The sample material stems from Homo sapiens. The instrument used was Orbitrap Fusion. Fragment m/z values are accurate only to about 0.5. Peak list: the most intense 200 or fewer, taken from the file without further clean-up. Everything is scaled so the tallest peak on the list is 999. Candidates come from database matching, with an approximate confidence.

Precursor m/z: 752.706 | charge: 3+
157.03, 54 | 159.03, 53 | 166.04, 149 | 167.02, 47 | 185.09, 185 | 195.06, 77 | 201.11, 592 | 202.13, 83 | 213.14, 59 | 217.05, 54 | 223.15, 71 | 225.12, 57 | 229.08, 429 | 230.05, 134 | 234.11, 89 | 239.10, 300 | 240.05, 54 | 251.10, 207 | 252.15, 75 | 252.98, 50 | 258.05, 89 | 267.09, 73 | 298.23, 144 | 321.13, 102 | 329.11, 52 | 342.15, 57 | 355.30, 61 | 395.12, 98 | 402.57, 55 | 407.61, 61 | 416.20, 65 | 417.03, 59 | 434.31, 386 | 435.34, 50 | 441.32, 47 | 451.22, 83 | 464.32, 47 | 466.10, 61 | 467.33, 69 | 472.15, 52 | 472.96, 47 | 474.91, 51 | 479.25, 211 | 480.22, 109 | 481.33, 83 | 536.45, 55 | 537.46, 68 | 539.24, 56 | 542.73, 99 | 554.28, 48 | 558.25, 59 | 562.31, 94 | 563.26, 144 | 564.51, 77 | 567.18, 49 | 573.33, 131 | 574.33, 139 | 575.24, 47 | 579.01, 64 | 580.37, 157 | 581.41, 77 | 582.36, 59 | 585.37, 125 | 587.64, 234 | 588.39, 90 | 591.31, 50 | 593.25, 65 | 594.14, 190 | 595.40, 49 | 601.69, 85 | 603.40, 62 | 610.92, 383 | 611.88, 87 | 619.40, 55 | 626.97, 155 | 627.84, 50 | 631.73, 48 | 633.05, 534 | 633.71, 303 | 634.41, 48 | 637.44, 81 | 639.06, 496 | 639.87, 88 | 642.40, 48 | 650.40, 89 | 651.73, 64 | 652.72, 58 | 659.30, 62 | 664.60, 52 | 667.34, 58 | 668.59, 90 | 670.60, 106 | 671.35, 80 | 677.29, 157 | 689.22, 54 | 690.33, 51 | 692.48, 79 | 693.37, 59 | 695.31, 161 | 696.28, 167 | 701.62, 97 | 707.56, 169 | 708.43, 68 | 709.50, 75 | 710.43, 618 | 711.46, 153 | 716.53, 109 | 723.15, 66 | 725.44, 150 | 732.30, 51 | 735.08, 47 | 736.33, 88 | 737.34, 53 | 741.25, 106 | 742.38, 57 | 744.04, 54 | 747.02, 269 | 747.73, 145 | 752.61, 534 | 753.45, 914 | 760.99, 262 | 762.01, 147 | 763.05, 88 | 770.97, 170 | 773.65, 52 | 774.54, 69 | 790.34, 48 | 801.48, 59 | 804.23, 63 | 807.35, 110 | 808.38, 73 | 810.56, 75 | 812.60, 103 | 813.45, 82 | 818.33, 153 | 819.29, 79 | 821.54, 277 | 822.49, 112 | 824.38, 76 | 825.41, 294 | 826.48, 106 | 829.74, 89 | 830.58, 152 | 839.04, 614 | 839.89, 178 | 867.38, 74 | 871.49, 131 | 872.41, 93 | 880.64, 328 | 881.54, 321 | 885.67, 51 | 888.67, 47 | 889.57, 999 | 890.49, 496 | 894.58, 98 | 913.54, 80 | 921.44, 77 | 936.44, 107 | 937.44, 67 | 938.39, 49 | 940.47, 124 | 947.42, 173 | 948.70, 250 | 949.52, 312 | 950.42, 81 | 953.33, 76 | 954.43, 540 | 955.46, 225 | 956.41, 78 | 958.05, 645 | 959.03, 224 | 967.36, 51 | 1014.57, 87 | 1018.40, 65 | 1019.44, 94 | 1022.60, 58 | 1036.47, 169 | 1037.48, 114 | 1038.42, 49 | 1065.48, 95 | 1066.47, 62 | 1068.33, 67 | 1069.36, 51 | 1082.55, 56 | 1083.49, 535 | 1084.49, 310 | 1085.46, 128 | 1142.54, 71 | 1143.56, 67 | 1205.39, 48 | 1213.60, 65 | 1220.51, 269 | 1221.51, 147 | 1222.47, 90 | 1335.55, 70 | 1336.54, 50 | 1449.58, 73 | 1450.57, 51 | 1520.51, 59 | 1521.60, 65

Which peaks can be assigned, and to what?
mz,ion
321.13,y2
434.31,y3
563.26,y4
710.43,y5
825.41,y6
954.43,y7
1083.49,y8
1220.51,y9
610.92,y9 2+
1335.55,y10
668.59,y10 2+
1449.58,y11
725.44,y11 2+
760.99,y12 2+
839.04,y14 2+
889.57,y15 2+
958.05,y16 2+
639.06,y16 3+
1014.57,y17 2+
229.08,b2
342.15,b3
479.25,b4
580.37,b5
637.44,b6
736.33,b7
807.35,b8
921.44,b9
1036.47,b10
651.73,b12 2+
936.44,y7-H2O
1065.48,y8-H2O
201.11,a2
451.22,a4
716.53,b13 2+ or y11-H2O 2+
435.34,y3 13C
581.41,b5 13C
711.46,y5 13C
737.34,b7 13C
826.48,y6 13C
955.46,y7 13C
1037.48,b10 13C
1084.49,y8 13C
1221.51,y9 13C
1336.54,y10 13C
1450.57,y11 13C

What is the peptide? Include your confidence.
DLIHTGVANDHEEDFELR(+10)K(+8)
Certainty: high